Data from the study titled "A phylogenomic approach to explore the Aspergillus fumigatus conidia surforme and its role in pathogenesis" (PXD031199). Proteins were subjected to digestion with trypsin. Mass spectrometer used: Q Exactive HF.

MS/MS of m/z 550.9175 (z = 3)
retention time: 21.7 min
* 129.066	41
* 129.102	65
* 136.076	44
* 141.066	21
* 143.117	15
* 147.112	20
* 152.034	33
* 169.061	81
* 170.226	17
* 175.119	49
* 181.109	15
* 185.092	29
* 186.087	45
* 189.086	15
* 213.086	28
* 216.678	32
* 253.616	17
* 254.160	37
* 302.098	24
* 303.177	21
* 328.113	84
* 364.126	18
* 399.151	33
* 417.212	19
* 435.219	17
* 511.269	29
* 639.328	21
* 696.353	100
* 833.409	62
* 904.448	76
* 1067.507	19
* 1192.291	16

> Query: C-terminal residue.
Residue: arginine (R).

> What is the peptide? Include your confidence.
1. GQPDDAYAHGQAHQR 99%

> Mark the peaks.
136.08 immonium Y, 169.06 b2-17, 175.12 y1, 185.09 int. PD-28, 186.09 b2, 213.09 int. PD, 302.10 int. DDA, 303.18 y2, 328.11 int. PDD, 399.15 int. PDDA, 417.21 y7^2+, 511.27 y4, 639.33 y5, 696.35 y6, 833.41 y7, 904.45 y8, 1067.51 y9